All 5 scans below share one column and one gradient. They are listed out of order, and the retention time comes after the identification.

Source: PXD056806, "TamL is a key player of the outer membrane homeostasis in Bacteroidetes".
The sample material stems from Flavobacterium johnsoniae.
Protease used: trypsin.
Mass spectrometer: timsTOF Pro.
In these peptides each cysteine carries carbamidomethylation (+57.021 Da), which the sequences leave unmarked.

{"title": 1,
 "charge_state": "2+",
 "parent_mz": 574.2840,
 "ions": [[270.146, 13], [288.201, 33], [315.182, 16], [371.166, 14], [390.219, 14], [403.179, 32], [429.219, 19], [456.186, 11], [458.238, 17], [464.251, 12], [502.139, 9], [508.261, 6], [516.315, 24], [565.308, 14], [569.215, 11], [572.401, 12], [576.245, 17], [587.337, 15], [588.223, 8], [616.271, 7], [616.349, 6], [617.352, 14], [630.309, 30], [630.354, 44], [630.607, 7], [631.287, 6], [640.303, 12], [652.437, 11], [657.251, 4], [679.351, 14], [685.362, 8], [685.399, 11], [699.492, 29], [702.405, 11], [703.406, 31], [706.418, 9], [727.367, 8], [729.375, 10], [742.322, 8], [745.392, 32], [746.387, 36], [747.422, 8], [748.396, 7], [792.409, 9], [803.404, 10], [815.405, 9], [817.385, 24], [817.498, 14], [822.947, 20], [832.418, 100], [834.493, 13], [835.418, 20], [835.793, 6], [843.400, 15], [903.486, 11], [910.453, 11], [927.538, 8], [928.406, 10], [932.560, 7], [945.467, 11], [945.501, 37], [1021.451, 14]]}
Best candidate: SDISDNLDLR
Match confidence: 99%
Explained peaks: 288.20: y2, 403.18: b4, 464.25: y8-H2O^2, 516.32: y4, 630.35: y5, 727.37: y6-H2O, 745.39: y6, 815.41: y7-NH3, 832.42: y7, 945.50: y8
Eluted at 45.4 min

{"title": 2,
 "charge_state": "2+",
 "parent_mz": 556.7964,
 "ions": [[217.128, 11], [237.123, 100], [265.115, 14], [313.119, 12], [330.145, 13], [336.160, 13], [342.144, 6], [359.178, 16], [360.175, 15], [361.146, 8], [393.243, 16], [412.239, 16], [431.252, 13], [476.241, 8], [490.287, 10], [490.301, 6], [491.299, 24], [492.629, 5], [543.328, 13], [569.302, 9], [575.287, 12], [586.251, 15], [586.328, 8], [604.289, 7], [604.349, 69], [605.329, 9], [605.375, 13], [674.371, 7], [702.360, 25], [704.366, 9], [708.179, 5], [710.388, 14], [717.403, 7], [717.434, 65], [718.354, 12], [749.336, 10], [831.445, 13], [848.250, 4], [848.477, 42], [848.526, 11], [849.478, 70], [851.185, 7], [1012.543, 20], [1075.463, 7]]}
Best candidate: TYMINPFVK
Match confidence: 99%
Explained peaks: 237.12: a2, 265.12: b2, 359.18: internal MIN, 393.24: y3, 490.30: y4, 604.35: y5, 717.43: y6, 831.45: y7-NH3, 848.48: y7
Eluted at 67.4 min

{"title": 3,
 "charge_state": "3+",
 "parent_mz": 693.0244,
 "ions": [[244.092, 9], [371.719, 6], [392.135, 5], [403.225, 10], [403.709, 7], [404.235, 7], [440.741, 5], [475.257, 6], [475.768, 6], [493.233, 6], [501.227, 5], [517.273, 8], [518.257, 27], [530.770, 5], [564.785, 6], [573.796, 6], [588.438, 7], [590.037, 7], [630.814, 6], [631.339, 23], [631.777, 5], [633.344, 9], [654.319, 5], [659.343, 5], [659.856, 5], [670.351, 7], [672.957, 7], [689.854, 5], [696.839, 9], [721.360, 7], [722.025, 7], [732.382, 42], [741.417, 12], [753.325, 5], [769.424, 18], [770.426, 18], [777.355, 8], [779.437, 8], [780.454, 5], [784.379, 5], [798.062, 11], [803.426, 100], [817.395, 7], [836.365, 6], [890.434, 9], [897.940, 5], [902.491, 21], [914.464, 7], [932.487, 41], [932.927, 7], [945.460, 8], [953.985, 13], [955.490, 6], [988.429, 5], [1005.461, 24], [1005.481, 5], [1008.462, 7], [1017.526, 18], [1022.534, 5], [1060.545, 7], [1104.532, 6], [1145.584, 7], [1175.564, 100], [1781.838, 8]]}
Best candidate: AVLDRDVYQDVATIDVER
Match confidence: 99%
Explained peaks: 244.09: internal QD, 403.23: y3, 501.23: y4-NH3, 518.26: y4, 530.77: b9^2, 564.79: y10-NH3^2, 631.34: y5, 670.35: b6, 732.38: y6, 769.42: b7, 803.43: y7, 902.49: y8, 914.46: b8-H2O, 932.49: b8, 945.46: y16-NH3^2, 953.99: y16^2, 1017.53: y9, 1060.55: b9, 1145.58: y10, 1175.56: b10
Eluted at 65.5 min

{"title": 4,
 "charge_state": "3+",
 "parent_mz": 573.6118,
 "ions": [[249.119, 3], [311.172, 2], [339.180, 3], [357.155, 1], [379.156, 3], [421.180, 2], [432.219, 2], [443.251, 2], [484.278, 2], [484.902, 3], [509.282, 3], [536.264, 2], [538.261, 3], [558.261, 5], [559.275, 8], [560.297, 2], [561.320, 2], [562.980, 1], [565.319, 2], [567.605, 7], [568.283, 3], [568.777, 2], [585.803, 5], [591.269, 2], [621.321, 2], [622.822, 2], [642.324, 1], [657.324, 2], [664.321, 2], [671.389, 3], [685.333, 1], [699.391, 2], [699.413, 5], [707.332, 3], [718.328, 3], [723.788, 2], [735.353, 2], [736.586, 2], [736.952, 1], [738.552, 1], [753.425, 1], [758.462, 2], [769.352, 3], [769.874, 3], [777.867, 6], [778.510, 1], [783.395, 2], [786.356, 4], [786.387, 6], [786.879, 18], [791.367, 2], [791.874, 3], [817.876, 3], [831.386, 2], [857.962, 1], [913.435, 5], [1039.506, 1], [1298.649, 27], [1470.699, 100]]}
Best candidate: FTGDGALRDEVGYYR
Match confidence: 99%
Explained peaks: 249.12: b2, 421.18: b4, 558.26: y4, 567.61: p-H2O^3, 585.80: y9^2, 621.32: y10^2, 657.32: y5, 707.33: y12^2, 769.35: y6-NH3, 777.87: y14-NH3^2, 786.39: y6, 1039.51: y8-H2O, 1298.65: y11, 1470.70: y13
Eluted at 48.1 min

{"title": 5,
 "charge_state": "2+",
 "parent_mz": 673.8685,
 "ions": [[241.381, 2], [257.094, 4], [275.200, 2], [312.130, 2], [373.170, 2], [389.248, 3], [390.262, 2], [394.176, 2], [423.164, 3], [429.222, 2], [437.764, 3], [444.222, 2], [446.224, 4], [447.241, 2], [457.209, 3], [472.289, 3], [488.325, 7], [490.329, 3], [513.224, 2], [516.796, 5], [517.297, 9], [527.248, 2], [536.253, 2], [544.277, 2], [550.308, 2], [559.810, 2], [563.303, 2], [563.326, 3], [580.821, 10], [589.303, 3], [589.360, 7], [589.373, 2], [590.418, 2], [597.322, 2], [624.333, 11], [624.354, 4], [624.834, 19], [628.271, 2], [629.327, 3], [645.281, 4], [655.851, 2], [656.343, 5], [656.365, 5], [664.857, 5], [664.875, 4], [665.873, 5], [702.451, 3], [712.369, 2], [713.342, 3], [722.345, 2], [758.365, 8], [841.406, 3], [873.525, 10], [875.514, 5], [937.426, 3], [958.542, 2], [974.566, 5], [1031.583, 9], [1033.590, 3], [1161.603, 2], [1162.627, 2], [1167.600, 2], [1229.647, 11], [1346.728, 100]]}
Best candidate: VSEGTGNITVNKK
Match confidence: 99%
Explained peaks: 373.17: b4, 389.25: y3, 488.33: y4, 513.22: b6-H2O, 580.82: y11^2, 589.37: y5, 624.33: y12^2, 645.28: b7, 664.86: p-H2O^2, 702.45: y6, 758.37: b8, 841.41: b9-H2O, 873.53: y8, 974.57: y9, 1031.58: y10, 1229.65: y12-H2O, 1346.73: p
Eluted at 26.4 min